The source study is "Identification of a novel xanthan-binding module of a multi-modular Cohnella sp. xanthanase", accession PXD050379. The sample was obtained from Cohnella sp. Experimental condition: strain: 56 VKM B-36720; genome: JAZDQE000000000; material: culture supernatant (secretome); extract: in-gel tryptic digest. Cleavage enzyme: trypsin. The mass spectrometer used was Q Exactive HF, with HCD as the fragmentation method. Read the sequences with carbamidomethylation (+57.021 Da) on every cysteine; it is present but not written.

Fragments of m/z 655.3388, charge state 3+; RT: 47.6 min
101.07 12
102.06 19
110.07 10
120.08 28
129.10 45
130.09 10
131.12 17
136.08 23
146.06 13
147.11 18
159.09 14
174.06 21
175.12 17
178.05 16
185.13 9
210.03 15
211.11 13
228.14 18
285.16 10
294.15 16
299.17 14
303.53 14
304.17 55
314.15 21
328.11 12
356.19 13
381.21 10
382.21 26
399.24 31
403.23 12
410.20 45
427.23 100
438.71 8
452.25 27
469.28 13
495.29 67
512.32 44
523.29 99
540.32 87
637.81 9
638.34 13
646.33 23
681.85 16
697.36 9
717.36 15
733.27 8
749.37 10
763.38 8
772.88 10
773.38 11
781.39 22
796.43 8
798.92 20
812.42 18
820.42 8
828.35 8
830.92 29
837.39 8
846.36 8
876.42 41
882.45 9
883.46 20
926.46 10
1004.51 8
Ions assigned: {"y1+": 147.11, "y2+": 294.15, "y8+": 876.42, "y8++": 438.71, "y9+": 1004.51, "y11++": 646.33, "y12++": 681.85, "y13++": 717.36, "y14++": 781.39, "y15++": 830.92, "b2+": 304.17, "b3+": 403.23, "y1-H2O+": 129.10, "y1-NH3+": 130.09, "y8-CH4SO+": 812.42, "y11-NH3++": 637.81, "y14-NH3++": 772.88, "y15-CH4SO++": 798.92, "int VQA": 299.17, "immonium Q": 101.07, "immonium E": 102.06, "immonium W": 159.09, "y14-NH3++ M+1": 773.38}
Sequences that fit:
  IW(kyn)VQAATWKPGADIEM(ox)K	85%
  IW(kyn)VQAATWKP(ox)GADIEMK	5%
Too few site-determining ions to place the modification firmly.
Modified residues: oxidation to kynurenine on W2 and oxidation on M16 | Precursor error: +3.7 ppm | Matched intensity: 32% | Bonds covered: 9 of 16 | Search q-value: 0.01 | Protein match: ABC transporter substrate-binding protein (KB449_19570, A0ABT6TMN1) | Precursor neutral mass: 1962.995 Da